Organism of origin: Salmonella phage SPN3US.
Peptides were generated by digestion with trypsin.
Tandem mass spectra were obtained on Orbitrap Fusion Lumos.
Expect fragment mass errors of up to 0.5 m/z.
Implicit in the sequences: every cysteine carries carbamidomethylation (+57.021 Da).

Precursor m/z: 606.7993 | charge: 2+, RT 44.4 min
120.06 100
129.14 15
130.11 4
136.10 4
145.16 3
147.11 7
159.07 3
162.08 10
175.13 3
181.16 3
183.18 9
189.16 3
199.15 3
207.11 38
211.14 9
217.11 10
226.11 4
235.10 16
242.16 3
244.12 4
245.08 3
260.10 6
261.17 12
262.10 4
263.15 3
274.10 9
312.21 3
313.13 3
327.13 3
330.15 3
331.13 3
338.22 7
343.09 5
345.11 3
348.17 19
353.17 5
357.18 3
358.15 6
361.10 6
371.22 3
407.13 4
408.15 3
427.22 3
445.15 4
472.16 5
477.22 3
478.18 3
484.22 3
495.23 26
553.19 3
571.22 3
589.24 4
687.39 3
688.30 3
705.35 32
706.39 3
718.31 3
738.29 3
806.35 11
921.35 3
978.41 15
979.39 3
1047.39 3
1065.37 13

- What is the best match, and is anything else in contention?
  FSGDTPIFSNK - firm, 99%

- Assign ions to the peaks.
  129.14 [y1-H2O]; 147.11 [y1]; 207.11 [a2]; 217.11 [b2-H2O]; 235.10 [b2]; 244.12 [y2-NH3]; 261.17 [y2]; 274.10 [b3-H2O]; 330.15 [y3-H2O]; 348.17 [y3]; 353.17 [y6(2+)]; 407.13 [b4]; 477.22 [y4-H2O]; 495.23 [y4]; 687.39 [y6-H2O]; 688.30 [y6-NH3]; 705.35 [y6]; 706.39 [y6 13C]; 718.31 [b7]; 806.35 [y7]; 921.35 [y8]; 978.41 [y9]; 979.39 [y9 13C]; 1047.39 [y10-H2O]; 1065.37 [y10]

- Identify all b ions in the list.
  b2, b4 and b7.